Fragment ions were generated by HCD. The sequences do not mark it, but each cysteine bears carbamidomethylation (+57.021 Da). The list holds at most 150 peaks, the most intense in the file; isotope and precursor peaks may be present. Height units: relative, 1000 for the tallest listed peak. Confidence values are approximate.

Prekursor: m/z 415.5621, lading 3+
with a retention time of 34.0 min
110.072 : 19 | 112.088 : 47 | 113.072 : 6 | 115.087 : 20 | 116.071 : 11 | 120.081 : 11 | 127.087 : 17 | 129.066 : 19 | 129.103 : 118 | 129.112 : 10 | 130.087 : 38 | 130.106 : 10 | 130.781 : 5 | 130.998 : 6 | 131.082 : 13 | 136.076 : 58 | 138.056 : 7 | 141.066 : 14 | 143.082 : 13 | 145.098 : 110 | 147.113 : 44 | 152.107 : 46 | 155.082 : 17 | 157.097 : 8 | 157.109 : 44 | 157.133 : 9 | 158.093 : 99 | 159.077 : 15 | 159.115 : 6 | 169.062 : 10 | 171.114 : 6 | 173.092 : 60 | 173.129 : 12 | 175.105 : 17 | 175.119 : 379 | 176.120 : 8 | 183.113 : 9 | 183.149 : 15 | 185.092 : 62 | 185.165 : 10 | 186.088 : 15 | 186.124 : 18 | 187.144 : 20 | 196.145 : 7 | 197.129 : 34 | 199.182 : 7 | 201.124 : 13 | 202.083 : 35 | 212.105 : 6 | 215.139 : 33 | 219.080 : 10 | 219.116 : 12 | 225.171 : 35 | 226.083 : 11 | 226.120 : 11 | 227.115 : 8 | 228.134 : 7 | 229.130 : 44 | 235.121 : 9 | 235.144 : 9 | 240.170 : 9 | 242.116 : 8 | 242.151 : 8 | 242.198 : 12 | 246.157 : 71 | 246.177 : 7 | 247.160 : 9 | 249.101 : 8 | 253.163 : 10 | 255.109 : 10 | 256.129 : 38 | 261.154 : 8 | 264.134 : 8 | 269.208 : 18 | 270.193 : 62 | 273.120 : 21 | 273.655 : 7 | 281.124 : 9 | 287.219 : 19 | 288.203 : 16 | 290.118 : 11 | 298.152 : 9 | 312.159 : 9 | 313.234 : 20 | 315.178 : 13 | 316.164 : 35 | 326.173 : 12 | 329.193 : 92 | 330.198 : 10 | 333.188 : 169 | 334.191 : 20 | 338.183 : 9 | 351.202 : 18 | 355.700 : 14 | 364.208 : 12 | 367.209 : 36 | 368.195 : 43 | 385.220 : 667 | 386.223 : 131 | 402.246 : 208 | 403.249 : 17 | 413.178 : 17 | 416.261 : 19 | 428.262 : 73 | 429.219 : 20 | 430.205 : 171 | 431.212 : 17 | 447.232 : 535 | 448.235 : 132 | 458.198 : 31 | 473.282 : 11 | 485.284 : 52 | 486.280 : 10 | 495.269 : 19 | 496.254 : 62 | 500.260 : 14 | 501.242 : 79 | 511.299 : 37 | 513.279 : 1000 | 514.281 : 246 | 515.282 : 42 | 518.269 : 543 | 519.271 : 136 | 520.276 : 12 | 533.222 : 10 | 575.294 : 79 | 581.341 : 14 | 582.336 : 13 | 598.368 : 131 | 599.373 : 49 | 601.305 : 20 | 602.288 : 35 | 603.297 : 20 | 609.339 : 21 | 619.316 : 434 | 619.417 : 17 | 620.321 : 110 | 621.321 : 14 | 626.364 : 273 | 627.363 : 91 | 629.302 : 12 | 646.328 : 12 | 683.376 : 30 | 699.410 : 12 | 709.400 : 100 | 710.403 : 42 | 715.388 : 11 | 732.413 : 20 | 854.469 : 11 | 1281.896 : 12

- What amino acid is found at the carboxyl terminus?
  Arginine (R).

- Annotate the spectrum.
  y1 (175.119), y2 (246.157), y3 (333.188), y4 (447.232), y5 (518.269), y6 (619.316), b2 (270.193), b3 (385.220), b4 (513.279), b5 (626.364), b6(2+) (364.208), y1-H2O (157.109), y1-NH3 (158.093), y2-NH3 (229.130), y3-H2O (315.178), y3-NH3 (316.164), y4-H2O (429.219), y4-NH3 (430.205), y5-NH3 (501.242), y6-H2O (601.305), y6-NH3 (602.288), b2-NH3 (253.163), b2-NH3(2+) (127.087), b3-H2O (367.209), b3-NH3 (368.195), b4-H2O (495.269), b4-NH3 (496.254), b5-NH3 (609.339), b6-H2O (709.400), a1 (129.112), a2 (242.198), a4 (485.284), a5 (598.368), internal-SA-CO (131.082), internal-SA-H2O (141.066), internal-TA-CO (145.098), internal-TA-H2O (155.082), internal-SA (159.077), internal-TA (173.092), internal-AN (186.088), internal-LT-CO (187.144), internal-LT-H2O (197.129), internal-NS (202.083), internal-LT (215.139), internal-QL (242.151), internal-ANS-H2O (255.109), internal-ANS (273.120), immonium R-NH3 (112.088), y1 isotope (176.120), y2 isotope (247.160), y3 isotope (334.191), b3 isotope (386.223), y4-NH3 isotope (431.212), y4 isotope (448.235), b4 isotope (514.281), b4 2nd isotope (515.282), y5 isotope (519.271), y5 2nd isotope (520.276), a5 isotope (599.373), y6-NH3 isotope (603.297), y6 isotope (620.321), y6 2nd isotope (621.321), b5 isotope (627.363), b6-H2O isotope (710.403)

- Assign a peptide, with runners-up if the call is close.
    RLDQLTANSAR 0.99

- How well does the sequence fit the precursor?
  The deviation from the calculated m/z of 415.5617 is +0.9 ppm.

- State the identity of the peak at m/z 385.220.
  Ion b3 is the peak at m/z 385.220: the first 3 residues (RLD), charge 1+.

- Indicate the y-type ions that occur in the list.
  y1, y2, y3, y4, y5 and y6.